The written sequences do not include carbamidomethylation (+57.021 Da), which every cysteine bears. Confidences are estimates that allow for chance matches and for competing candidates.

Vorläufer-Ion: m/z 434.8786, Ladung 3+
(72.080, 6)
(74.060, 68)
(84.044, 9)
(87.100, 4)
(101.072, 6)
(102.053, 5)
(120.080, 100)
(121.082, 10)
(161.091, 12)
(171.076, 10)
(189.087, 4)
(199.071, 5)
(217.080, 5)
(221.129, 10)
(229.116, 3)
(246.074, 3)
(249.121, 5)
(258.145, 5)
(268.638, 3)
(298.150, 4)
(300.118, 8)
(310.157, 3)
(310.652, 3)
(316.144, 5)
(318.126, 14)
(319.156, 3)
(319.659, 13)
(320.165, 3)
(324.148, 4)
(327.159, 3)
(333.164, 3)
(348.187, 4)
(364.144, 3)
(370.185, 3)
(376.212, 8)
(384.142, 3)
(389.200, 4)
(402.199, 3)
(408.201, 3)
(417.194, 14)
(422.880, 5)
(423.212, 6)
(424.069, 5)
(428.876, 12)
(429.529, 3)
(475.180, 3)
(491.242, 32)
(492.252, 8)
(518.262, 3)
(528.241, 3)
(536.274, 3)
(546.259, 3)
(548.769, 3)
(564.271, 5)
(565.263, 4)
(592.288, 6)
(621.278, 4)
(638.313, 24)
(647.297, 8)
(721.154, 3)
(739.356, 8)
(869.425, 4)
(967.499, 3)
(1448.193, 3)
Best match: TSEVFTFDTQK
Chance of being right: 0.99
Modified residues: none
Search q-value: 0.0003
Organism: Haloferax mediterranei
Precursor neutral mass: 1301.614 Da
Marked peaks:
ion	m/z
Imm-V	72.080
y1²⁺	74.060
Imm-E-H2O	84.044
Imm-Q	101.072
Imm-F	120.080
Imm-F M+1	121.082
a2	161.091
b2-H2O	171.076
b2	189.087
int SE-H2O	199.071
int SE	217.080
int EV	229.116
int FT	249.121
y2-NH3	258.145
b3-H2O	300.118
y5-H2O²⁺	310.652
b3	318.126
y5²⁺	319.659
int VFT	348.187
y6²⁺	370.185
y3	376.212
a4	389.200
b4	417.194
prec-H2O³⁺	428.876
y4	491.242
b5-H2O	546.259
y9-H2O²⁺	548.769
b5	564.271
y10-H2O²⁺	592.288
y5-NH3	621.278
y5	638.313
b6-H2O	647.297
y6	739.356
y8-H2O	967.499

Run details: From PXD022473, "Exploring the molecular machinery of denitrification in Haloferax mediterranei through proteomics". The biological source of the sample is Haloferax mediterranei ATCC 33500. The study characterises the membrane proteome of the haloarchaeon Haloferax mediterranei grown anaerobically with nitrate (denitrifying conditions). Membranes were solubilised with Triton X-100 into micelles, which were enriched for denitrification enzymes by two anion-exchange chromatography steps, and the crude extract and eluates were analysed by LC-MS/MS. Experimental condition: strain: R-4 (ATCC 33500); material: membrane fraction (detergent micelles); genotype: wild type; treatment: anaerobic with 50 mM nitrate (denitrifying); time: 6 days anaerobic incubation; medium: 20% salt water with 0.5% yeast extract; extract: Triton X-100 solubilised membrane proteins; method: reversed-phase peptide LC, positive ESI QTOF, Auto MS/MS. Peptides were generated by digestion with trypsin. Fragmentation method: CID.